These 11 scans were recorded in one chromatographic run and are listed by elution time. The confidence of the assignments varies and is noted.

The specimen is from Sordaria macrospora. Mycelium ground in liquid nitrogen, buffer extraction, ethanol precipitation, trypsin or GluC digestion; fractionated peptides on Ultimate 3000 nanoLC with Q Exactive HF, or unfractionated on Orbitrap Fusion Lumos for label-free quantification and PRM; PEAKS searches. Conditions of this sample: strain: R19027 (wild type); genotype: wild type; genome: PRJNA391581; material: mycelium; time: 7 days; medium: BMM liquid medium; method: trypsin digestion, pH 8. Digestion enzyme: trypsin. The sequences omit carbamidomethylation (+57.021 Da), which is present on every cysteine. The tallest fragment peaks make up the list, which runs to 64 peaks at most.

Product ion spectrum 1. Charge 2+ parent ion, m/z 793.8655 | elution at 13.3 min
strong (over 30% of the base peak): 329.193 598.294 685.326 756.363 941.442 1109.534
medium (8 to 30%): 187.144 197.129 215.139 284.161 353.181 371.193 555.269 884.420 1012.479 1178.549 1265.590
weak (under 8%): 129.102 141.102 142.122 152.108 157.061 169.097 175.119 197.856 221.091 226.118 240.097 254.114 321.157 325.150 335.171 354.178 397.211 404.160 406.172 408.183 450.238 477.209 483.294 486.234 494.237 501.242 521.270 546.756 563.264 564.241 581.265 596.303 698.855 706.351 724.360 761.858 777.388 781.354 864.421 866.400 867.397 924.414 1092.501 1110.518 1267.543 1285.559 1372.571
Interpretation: LTSCP[+15.9949]AGQASPGDGPR
Assignment confidence: tentative, 60%
Observed mass: 1585.716 Da
Ion assignments: y10+ (941.44), y8+ (756.36), y3+ (329.19), y6+ (598.29), y7+ (685.33), y9+ (884.42), b2+ (215.14), y11+ (1012.48), a2+ (187.14), b2-H2O+ (197.13), b3-H2O+ (284.16), y10-NH3+ (924.41), y1+ (175.12), y6-NH3+ (581.27), y9-NH3+ (867.40), y13+ (1285.56), y5+ (501.24), y13-H2O+ (1267.54), y12++ (563.26)

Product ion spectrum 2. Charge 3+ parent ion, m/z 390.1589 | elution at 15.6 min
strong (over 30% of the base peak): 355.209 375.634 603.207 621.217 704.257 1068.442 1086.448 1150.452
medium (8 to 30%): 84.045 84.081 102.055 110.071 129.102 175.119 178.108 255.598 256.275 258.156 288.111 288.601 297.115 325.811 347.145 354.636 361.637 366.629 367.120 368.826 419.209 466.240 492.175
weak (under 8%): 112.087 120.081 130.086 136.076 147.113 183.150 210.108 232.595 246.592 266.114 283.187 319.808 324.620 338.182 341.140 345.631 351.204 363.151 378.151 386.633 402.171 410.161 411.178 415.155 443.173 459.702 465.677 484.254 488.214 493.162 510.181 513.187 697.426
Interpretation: EGPIGEEPM[+15.9949]R with a calcium ion in place of two protons (+37.947 Da); the site is not settled
Assignment confidence: fairly confident, 90%
From protein: Elongation factor 2 (SMACR_00852, A0A8S9A7J5) | Taxon: Sordaria macrospora | Observed mass: 1167.455 Da
Ion assignments: y3-CH4SO+ (355.21), b6+ (621.22), b6-H2O+ (603.21), y1+ (175.12), y3+ (419.21), y9+++ (347.15), y6-CH4SO++ (354.64), y2-CH4SO+ (258.16), a1+ (102.06), imm(E-H2O) (84.05), y3-CH4SO++ (178.11), parent-CH4SO+++ (368.83), b3-H2O+ (266.11), y6++ (386.63), y3++ (210.11), imm(R-NH3) (112.09), y7-CH4SO++ (411.18), y4-CH4SO+ (484.25), y7++ (443.17)

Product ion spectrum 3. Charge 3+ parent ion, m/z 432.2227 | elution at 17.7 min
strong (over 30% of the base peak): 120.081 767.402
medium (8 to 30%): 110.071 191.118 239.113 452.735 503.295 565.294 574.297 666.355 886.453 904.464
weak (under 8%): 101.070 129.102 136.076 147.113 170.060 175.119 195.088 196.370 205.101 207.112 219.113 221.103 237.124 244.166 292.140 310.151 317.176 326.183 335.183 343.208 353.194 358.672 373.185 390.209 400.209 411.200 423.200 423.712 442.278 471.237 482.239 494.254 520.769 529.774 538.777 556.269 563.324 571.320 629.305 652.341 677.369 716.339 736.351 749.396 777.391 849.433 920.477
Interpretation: FAATHTYLSQR
Assignment confidence: confident, 99%
Formula: C58H87N17O17 | Theoretical neutral mass: 1293.6466 Da | Intensity explained: 82% | Cleavages seen: 8 of 10 | From protein: L-arabinitol 4-dehydrogenase (SMACR_01577, A0A8S9A1I1) | Taxon: Sordaria macrospora | Observed mass: 1293.646 Da
Ion assignments: imm(F) (120.08), y6+ (767.40), imm(H) (110.07), y7-H2O+ (886.45), y5+ (666.36), a2+ (191.12), y7++ (452.74), y4+ (503.30), internal-TH (239.11), y10++ (574.30), y10-H2O++ (565.29), y7+ (904.46), y3+ (390.21), y1+ (175.12), b2+ (219.11), y8-H2O++ (494.25), y9-H2O++ (529.77), y9++ (538.78), imm(Y) (136.08), y6-H2O+ (749.40), b6+ (629.31), internal-ATH (310.15), internal-TH-H2O (221.10), b4-H2O+ (373.19), imm(Q) (101.07), internal-ATHT (411.20), internal-ATH-H2O (292.14)

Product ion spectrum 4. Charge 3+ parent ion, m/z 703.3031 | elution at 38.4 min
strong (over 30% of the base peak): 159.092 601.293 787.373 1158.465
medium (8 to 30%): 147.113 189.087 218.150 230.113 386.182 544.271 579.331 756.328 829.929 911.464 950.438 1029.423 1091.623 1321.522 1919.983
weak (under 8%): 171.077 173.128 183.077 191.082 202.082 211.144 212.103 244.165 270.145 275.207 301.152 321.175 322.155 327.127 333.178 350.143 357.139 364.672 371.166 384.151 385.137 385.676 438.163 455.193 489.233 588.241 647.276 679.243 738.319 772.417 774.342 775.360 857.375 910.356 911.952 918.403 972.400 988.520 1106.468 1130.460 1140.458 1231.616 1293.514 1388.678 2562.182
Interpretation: TFHSDSVTD[-18.0106]GEYWGPNDAK
Assignment confidence: tentative, 45%
Also possible: TFHSDS[-18.0106]VTDGEYWGPNDAK, doubtful, 20%; TFHSDSVT[-18.0106]DGEYWGPNDAK, doubtful, 10%; TFHSD[-18.0106]SVTDGEYWGPNDAK, doubtful, 5%
The doubt is over which residue is modified.
From protein: Methyltransferase (SMACR_09545, A0A8S8ZWZ3) | Taxon: Sordaria macrospora | Observed mass: 2106.887 Da
Ion assignments (best match): y6+ (601.29), imm(W) (159.09), y7+ (787.37), b11+ (1158.47), y5+ (544.27), b12+ (1321.52), b7-H2O+ (756.33), y8+ (950.44), b3+ (386.18), y2+ (218.15), b10+ (1029.42), y1+ (147.11), b9+ (972.40), b11-H2O+ (1140.46), internal-PND (327.13), internal-GPND (384.15), y3+ (333.18), y7-NH3++ (385.68), internal-PN (212.10), b7+ (774.34), b8-H2O+ (857.38), internal-TD[-18.0106]GE (385.14), b5+ (588.24), y6++ (301.15)

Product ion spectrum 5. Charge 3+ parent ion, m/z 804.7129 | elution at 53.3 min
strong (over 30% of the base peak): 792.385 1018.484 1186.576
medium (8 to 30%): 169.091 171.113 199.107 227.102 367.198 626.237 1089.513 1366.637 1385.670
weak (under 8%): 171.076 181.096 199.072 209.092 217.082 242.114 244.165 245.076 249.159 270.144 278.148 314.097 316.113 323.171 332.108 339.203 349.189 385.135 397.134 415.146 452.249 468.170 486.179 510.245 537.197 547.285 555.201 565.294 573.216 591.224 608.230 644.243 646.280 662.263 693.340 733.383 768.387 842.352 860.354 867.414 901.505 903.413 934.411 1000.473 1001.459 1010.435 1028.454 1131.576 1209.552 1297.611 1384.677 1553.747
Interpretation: N[+0.9840]ESTASAPTPAPTPAPEPENTGFK
Assignment confidence: fairly confident, 90%
Formula: C104H158N26O40 | Theoretical neutral mass: 2411.1129 Da | Intensity explained: 81% | Cleavages seen: 11 of 23 | From protein: Acetyltransferase component of pyruvate dehydrogenase complex (SMACR_09047, A0A8S8ZK53) | Taxon: Sordaria macrospora | Observed mass: 2411.117 Da
Ion assignments: y9+ (1018.48), y7+ (792.39), y11+ (1186.58), internal-PT (199.11), internal-APTP (367.20), internal-PE (227.10), y10+ (1089.51), internal-PT-CO (171.11), y13+ 13C (1385.67), y13+ (1384.68), b2+ (245.08), b11+ (1028.45), b7-H2O+ (644.24), b7+ (662.26), a2+ (217.08), b9+ (860.35), internal-PT-H2O (181.10), b9-H2O+ (842.35), b4-H2O+ (415.15), internal-APT (270.14), b11-H2O+ (1010.44), b3+ (332.11), y4+ (452.25), b3-H2O+ (314.10), b5-H2O+ (486.18), internal-PTPAPT (565.29), b6-H2O+ (573.22), y9-NH3+ (1001.46), y17-NH3++ (867.41), internal-PENTGF (646.28), b6+ (591.22), internal-PE-H2O (209.09), y8-H2O+ (903.41), y9-H2O+ (1000.47)

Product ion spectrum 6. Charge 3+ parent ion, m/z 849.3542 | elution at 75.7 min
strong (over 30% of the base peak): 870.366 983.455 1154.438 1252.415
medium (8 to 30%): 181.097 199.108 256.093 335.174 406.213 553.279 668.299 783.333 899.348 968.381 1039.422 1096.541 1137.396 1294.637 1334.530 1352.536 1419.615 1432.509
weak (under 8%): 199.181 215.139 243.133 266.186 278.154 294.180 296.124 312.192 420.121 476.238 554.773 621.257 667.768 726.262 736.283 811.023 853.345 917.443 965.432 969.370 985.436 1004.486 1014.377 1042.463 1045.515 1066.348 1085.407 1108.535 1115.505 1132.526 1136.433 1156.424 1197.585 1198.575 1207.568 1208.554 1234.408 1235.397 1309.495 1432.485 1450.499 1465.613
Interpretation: S[+79.9663]ADYDRYDADPTILSDDFAGMK
Assignment confidence: fairly confident, 95%
Formula: C106H157N26O43PS | Theoretical neutral mass: 2545.0356 Da | Intensity explained: 79% | Cleavages seen: 13 of 21 | From protein: CUE domain-containing protein (SMACR_06723, A0A8S8ZTC6) | Taxon: Sordaria macrospora | Observed mass: 2545.041 Da
Ion assignments: b10-H3PO4+ (1154.44), y8+ (870.37), y9+ (983.46), b10+ (1252.42), y10+ (1096.54), y7+ (783.33), y12+ (1294.64), y6+ (668.30), internal-PT-H2O (181.10), b9-H3PO4+ (1039.42), b12-H2O+ (1432.51), y5+ (553.28), y3+ (335.17), b12-H3PO4+ (1352.54), y4+ (406.21), internal-PT (199.11), b9+ (1137.40), b8-H3PO4+ (968.38), b3-H3PO4+ (256.09), b12+ (1450.50), b13-H3PO4+ (1465.61), y11+ (1197.59), internal-PTI-H2O (294.18), b10-H2O+ (1234.41), b10-NH3+ (1235.40), internal-PTI (312.19), y9-H2O+ (965.43), internal-TI (215.14), y2+ (278.15), b7-H3PO4+ (853.35), b8+ (1066.35)

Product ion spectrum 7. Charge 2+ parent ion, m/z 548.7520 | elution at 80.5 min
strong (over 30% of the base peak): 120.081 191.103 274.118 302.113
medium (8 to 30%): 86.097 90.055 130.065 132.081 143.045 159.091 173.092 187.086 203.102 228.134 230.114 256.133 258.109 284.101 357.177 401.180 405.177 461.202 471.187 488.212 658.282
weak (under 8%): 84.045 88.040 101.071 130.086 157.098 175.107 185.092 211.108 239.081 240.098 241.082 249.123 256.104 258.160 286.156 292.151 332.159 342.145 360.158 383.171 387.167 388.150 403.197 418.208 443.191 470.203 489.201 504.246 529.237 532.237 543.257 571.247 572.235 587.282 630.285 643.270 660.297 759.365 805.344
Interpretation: DWVQEFTTA
Assignment confidence: confident, 99%
Formula: C50H69N11O17 | Theoretical neutral mass: 1095.4873 Da | Intensity explained: 75% | Cleavages seen: 7 of 8 | From protein: Glucan 1,3-beta-glucosidase (SMACR_08936, A0A8S8ZNZ9) | Taxon: Sordaria macrospora | Observed mass: 1095.489 Da
Ion assignments: b2+ (302.11), y2+ (191.10), a2+ (274.12), imm(F) (120.08), b2-H2O+ (284.10), internal-QE (258.11), internal-VQE (357.18), y1+ (90.06), internal-VQ (228.13), b3+ (401.18), y2-H2O+ (173.09), b5+ (658.28), internal-TT (203.10), internal-QEF (405.18), imm(W) (159.09), internal-QE-CO (230.11), internal-TT-CO (175.11), internal-VQEF (504.25), internal-TT-H2O (185.09), internal-FT (249.12), b4+ (529.24), imm(Q) (101.07), y3+ (292.15), internal-QEF-H2O (387.17), a1+ (88.04), imm(E-H2O) (84.05), internal-WV-CO (258.16), internal-QE-H2O (240.10), internal-WV (286.16), b3-H2O+ (383.17), a5+ (630.29), internal-WVQE (543.26), b6+ (805.34)

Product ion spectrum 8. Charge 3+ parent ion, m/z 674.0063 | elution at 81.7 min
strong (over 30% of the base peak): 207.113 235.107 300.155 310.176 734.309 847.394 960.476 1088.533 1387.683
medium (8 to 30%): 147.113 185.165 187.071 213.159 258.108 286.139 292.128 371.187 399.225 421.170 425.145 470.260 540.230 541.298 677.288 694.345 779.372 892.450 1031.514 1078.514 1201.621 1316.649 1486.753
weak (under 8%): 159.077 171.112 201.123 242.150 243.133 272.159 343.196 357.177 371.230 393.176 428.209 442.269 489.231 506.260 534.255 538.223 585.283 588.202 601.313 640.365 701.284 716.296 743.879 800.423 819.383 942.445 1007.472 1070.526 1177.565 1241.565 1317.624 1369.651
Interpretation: YAGELVAN[+0.9840]IGALIGHDDYK
Assignment confidence: confident, 99%
Formula: C91H138N22O30 | Theoretical neutral mass: 2018.9949 Da | Intensity explained: 84% | Cleavages seen: 16 of 18 | From protein: Importin N-terminal domain-containing protein (SMACR_03371, A0A8S8ZXC8) | Taxon: Sordaria macrospora | Observed mass: 2018.997 Da
Ion assignments: y10+ (1088.53), a2+ (207.11), y6+ (734.31), y13+ (1387.68), y7+ (847.39), b2+ (235.11), y2+ (310.18), internal-GEL (300.16), y8+ (960.48), y12+ (1316.65), y11+ (1201.62), y9+ (1031.51), internal-GE (187.07), internal-AGE (258.11), internal-GELV (399.23), internal-VAN[+0.9840] (286.14), b3+ (292.13), y5+ (677.29), b4+ (421.17), internal-LV-CO (185.17), y4+ (540.23), y13++ (694.35), y14+ (1486.75), internal-LV (213.16), y1+ (147.11), internal-AN[+0.9840]IG (357.18), a4+ (393.18), y14++ (743.88), y15++ (800.42), internal-EL (243.13), y11++ (601.31), y10-H2O+ (1070.53), b8+ (819.38), a5+ (506.26), internal-IGA (242.15), b5+ (534.26), internal-VA (171.11), internal-GE-CO (159.08), y6-H2O+ (716.30)

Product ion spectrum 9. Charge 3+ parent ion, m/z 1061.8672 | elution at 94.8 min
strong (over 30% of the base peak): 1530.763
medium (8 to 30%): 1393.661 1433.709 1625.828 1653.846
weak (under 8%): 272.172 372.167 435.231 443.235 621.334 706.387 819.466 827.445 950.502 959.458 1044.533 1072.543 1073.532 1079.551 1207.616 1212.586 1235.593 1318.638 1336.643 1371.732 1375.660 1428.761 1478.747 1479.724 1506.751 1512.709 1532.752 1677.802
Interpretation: TSYRLPD[-18.0106]GSIYTGLFPPEGAEMLGTLYPR
Assignment confidence: leaning, 70%
Also possible: TSYRLPDGS[-18.0106]IYTGLFPPEGAEMLGTLYPR, doubtful, 15%
The doubt is over which residue is modified.
From protein: Glucose-methanol-choline oxidoreductase N-terminal domain-containing protein (SMACR_05626, A0A8S8ZNN4) | Taxon: Sordaria macrospora | Observed mass: 3182.580 Da
Ion assignments (best match): y14+ (1530.76), b15+ (1653.85), a15+ (1625.83), b13+ (1393.66), y13+ (1433.71), b13-H2O+ (1375.66), b14+ (1506.75), b10+ (1072.54), y11+ (1207.62), y15+ (1677.80), y28-H2O++ (1532.75), y6+ (706.39), b25++ (1318.64), b11+ (1235.59), y8+ (950.50), y2+ (272.17), b9+ (959.46), b12+ (1336.64), y9+ (1079.55), y3+ (435.23), y7+ (819.47), b5+ (621.33)

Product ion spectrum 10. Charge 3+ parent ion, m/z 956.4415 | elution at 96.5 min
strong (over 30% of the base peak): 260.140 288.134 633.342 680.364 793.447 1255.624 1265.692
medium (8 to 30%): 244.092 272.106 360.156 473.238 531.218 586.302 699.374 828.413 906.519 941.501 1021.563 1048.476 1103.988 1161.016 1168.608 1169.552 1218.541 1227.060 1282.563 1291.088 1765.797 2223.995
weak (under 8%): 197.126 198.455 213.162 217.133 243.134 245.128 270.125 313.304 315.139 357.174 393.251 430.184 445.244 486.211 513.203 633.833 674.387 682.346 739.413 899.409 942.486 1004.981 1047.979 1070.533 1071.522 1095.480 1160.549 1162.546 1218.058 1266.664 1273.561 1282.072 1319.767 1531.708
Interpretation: TWQDIESELPVFEGQELEIRPAEN plus a calcium ion in place of two protons (+37.947 Da), site not determined
Assignment confidence: tentative, 40%
Observed mass: 2866.303 Da
Ion assignments: a2+ (260.14), b2+ (288.13), y11+ (1255.62), y6+ (699.37), y19+ (2224.00), b4+ (531.22), y7+ (828.41), y15+ (1765.80), y8+ (941.50), y2-H2O+ (244.09), y19-NH3++ (1103.99), y21-NH3++ (1218.06), y9+ (1070.53), y6-NH3+ (682.35), y18++ (1047.98), y22-NH3++ (1282.07), internal-QDI (357.17), b4-H2O+ (513.20), b2-H2O+ (270.13)

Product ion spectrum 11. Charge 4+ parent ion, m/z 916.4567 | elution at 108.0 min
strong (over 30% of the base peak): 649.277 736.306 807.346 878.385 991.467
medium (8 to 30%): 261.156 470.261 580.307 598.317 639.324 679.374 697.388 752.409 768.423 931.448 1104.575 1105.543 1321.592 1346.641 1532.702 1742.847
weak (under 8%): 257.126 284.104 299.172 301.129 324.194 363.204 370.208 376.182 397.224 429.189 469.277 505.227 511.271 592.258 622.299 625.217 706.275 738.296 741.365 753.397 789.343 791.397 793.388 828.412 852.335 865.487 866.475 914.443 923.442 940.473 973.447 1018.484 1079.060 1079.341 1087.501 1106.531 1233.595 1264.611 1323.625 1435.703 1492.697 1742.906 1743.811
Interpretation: EVLQQVAM[+31.9898]SSTDLGQLSTPIWNQILAASGSEDNK
Assignment confidence: fairly confident, 90%
Formula: C155H252N42O58S | Theoretical neutral mass: 3661.7781 Da | Intensity explained: 80% | Cleavages seen: 18 of 33 | From protein: TATA-binding protein interacting (TIP20) domain-containing protein (SMACR_07972, A0A8S8ZMD9) | Taxon: Sordaria macrospora | Observed mass: 3661.798 Da
Ion assignments: y10+ (991.47), y9+ (878.39), y8+ (807.35), y7+ (736.31), y6+ (649.28), b12+ (1321.59), b6+ (697.39), y16+ (1742.85), b8+ (931.45), b5+ (598.32), b6-H2O+ (679.37), y2+ (261.16), b5-H2O+ (580.31), internal-PIWNQ (639.32), internal-PIWNQI (752.41), b4+ (470.26), y13+ (1346.64), b7+ (768.42), internal-QVA (299.17), b9+ (1018.48), y5+ (592.26), y3+ (376.18), b10-H2O+ (1087.50), b3-H2O+ (324.19), internal-PIW (397.22), y21-NH3++ (1106.53), y10-H2O+ (973.45), internal-VLQQ (469.28), internal-QQ (257.13), internal-WN (301.13), y8-H2O+ (789.34), internal-WNQ (429.19), y4+ (505.23), internal-LQQ (370.21)